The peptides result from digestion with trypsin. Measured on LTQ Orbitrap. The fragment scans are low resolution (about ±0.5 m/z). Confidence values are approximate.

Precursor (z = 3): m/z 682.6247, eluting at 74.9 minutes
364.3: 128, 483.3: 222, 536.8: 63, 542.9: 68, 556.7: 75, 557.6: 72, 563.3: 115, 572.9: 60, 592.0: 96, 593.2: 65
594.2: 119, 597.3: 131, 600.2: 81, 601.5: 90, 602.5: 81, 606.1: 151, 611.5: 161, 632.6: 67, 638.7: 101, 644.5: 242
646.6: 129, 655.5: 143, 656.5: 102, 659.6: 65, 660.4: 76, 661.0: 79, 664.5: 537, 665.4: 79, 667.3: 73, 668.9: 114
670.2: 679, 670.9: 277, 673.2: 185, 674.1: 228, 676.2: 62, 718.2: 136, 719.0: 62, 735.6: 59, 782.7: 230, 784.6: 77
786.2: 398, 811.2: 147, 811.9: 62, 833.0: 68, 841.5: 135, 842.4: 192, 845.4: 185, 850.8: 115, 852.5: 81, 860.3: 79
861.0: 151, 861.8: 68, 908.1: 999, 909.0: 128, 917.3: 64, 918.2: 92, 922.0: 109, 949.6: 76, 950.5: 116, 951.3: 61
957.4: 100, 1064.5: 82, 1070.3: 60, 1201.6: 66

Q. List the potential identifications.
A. AC[+57.0215]DEPHWSSMYAQLC[+57.0215]GK[+6.0201]
Confidence: 0.99
Competing matches: n/a

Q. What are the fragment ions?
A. 483.3 [y4], 601.5 [b10²⁺], 611.5 [y5], 664.5 [y6-H2O], 668.9 [y11²⁺], 674.1 [b11-H2O²⁺], 718.2 [b12²⁺], 782.7 [b13²⁺], 786.2 [y13²⁺], 845.4 [y7], 850.8 [y14²⁺], 908.1 [y15²⁺], 1070.3 [b9], 1201.6 [b10]

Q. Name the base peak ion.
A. Ion y15²⁺ is the peak at m/z 908.1: the last 15 residues (DEPHWSSMYAQLCGK), charge 2+.